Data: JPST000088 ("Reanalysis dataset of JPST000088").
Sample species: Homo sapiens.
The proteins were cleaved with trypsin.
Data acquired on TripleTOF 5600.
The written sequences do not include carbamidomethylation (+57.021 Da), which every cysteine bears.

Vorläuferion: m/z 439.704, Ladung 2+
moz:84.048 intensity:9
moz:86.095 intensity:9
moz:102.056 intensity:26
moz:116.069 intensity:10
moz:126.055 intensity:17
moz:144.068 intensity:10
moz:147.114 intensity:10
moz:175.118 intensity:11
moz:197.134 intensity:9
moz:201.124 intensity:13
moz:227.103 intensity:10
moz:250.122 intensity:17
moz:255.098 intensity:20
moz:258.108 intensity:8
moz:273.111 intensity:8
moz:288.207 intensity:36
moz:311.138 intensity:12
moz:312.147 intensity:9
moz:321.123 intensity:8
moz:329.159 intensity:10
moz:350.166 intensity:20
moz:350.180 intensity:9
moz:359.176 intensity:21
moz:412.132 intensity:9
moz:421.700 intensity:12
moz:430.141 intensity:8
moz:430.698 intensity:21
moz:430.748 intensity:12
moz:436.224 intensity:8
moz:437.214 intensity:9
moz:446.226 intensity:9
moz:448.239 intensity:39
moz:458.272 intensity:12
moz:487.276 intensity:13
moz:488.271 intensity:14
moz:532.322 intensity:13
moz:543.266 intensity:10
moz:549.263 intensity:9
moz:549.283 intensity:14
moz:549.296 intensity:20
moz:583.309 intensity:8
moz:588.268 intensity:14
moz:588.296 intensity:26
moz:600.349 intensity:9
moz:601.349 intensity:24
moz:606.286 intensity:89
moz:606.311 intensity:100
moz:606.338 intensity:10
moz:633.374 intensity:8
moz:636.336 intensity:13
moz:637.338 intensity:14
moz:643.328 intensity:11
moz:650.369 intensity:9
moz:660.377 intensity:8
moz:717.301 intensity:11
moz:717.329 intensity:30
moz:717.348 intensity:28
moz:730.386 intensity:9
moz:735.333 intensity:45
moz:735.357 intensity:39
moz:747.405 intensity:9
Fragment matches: [(606.311, "y5"), (448.239, "y3"), (735.357, "y6"), (288.207, "y2"), (717.348, "y6-H2O"), (102.056, "immonium E"), (588.296, "y5-H2O"), (430.698, "precursor-H2O^2"), (359.176, "y6-H2O^2"), (255.098, "b2-H2O"), (549.283, "y4"), (175.118, "y1"), (116.069, "a1"), (144.068, "b1"), (86.095, "immonium L/I"), (273.111, "b2")]
Interpretation: [+42.0106]-TEGTCLR
Chance of being right: 99%
Modified residues: acetylation on the N-terminus; Calculated mass: 877.3964 Da; Protein match: Lanosterol synthase (LSS, P48449); Position in protein: 2-8; Species: Homo sapiens; Stretches of unproven order: none